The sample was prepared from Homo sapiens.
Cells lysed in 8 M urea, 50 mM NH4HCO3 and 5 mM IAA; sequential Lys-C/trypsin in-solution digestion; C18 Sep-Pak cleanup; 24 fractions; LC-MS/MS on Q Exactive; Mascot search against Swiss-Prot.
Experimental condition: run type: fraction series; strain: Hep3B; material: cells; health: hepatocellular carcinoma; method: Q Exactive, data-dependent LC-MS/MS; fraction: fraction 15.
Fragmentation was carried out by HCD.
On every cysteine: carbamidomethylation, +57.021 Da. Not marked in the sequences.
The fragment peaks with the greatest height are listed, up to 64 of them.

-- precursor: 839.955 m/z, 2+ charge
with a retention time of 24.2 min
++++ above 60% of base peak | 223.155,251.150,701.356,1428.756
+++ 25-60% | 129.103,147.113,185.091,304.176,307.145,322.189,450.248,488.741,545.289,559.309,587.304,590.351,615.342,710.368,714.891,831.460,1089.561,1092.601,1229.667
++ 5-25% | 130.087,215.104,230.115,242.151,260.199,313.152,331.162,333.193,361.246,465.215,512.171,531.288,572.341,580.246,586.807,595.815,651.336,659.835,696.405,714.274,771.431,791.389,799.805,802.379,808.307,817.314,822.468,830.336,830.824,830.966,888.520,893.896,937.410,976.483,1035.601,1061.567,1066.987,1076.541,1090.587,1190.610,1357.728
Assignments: y1 +K (147.113); y2 +I (260.199); y3 +T (361.246); y5 +TQ (590.351); y8 +NAI (888.520); y9 +F (1035.601); y10 +G (1092.601); y11 +H (1229.667); y11(2+) (615.342); y12 +Q (1357.728); y13 +A (1428.756); y13(2+) (714.891); y14(2+) +I (771.431); b2 +HI (251.150); b3 +A (322.189); b4 +Q (450.248); b5 +H (587.304); b7 +GF (791.389); b9 +NA (976.483); b9(2+) (488.741); b10 +I (1089.561); b10(2+) (545.289); b11 +T (1190.610); b11(2+) (595.815); b12(2+) +Q (659.835); b13(2+) +T (710.368); y1-H2O (129.103); y1-NH3 (130.087); y5-H2O (572.341); b3-H2O (304.176); b11-H2O(2+) (586.807); b13-H2O(2+) (701.356); a2 (223.155); a5 (559.309); a10 (1061.567); precursor-H2O(2+) (830.966); internal TQ (230.115); internal TQT-H2O (313.152); internal TQT (331.162)
What it could be:
* HIAQHGFNAITQTIK (99%)
Modifications: none
Elemental formula: C75H119N23O21
Share of listed intensity explained: 77%
Bond coverage: 13 of 14
Protein: Hepatic triacylglycerol lipase (LIPC, P11150)
Position in protein: 262-276
Species: Homo sapiens
Stretches of unproven order: N8-A9